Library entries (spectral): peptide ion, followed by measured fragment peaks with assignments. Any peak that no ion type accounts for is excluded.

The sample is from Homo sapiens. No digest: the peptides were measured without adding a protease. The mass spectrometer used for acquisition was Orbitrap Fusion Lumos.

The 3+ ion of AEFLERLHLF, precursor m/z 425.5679
	102.055/97 = imm E
	110.071/87 = imm H
	120.080/294 = imm F
	166.087/59 = y1
	173.092/318 = a2
	201.086/114 = b2
	251.150/41 = internal LH
	279.170/134 = y2
	546.302/75 = b9-18^2
	685.412/51 = y5
	796.444/999 = y6-18
	814.455/175 = y6
	909.524/104 = y7-18
	927.537/521 = y7
	1074.608/438 = y8
	1203.650/180 = y9
Certainty: almost certain

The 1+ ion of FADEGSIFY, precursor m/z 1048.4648
	120.081/999 = imm F
	136.075/114 = imm Y
	191.117/200 = a2
	219.112/238 = b2
	256.092/314 = internal EGS-18
	274.102/149 = internal EGS
	284.087/147 = internal DEG-18
	302.098/603 = internal DEG
	316.112/207 = internal ADE
	329.148/332 = y2
	334.139/929 = b3
	373.135/195 = internal ADEG
	389.129/254 = internal DEGS
	463.182/173 = b4
	520.204/166 = b5
	579.241/115 = a6
	589.224/329 = b6-18
	607.236/214 = b6
	702.306/187 = b7-18
Certainty: almost certain

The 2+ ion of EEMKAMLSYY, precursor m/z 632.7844
	136.076/999 = imm Y
	182.081/704 = y1
	223.107/161 = internal SY-28
	231.097/87 = a2
	241.081/64 = b2-18
	251.102/98 = internal SY
	259.092/82 = b2
	345.143/244 = y2
	403.200/42 = internal AMLS
	444.264/40 = internal KAML
	571.254/61 = b5-18
	702.296/98 = b6-18
	720.306/85 = b6
	815.382/83 = b7-18
	833.392/82 = b7
	875.429/40 = y7
	902.410/250 = b8-18
	920.425/202 = b8
	1006.468/59 = y8
	1065.476/150 = b9-18
	1083.484/194 = b9
Certainty: almost certain

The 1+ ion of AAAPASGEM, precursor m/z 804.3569
	115.086/35 = a2
	143.081/61 = b2
	150.058/32 = y1
	186.123/34 = a3
	214.118/66 = b3
	216.097/18 = internal ASG
	238.118/92 = internal PAS-18
	240.133/164 = internal AAP
	256.128/406 = internal PAS
	261.090/119 = y2-18
	274.103/280 = internal SGE
	279.099/30 = y2
	283.176/33 = a4
	311.171/134 = b4
	313.149/160 = internal PASG
	327.166/73 = internal APAS
	336.123/23 = y3
	345.140/101 = internal ASGE
	354.212/24 = a5
	382.209/39 = b5
	405.145/28 = y4-18
	423.155/137 = y4
	442.192/523 = internal PASGE
	573.233/165 = y6-18
	591.243/999 = y6
	655.300/31 = b8
	662.281/110 = y7
Certainty: almost certain

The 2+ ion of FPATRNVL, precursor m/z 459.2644
	120.081/150 = imm F
	132.102/29 = y1
	141.102/20 = internal PA-28
	169.097/17 = internal PA
	217.133/69 = a2
	245.128/41 = b2
	501.312/12 = y4
	540.287/39 = internal PATRN
	602.361/141 = y5
	639.356/143 = internal PATRNV
	655.389/13 = y6-18
	673.398/474 = y6
	687.355/32 = b6
	752.438/88 = y7-18
	770.450/999 = y7
	917.517/105 = precursor
Certainty: almost certain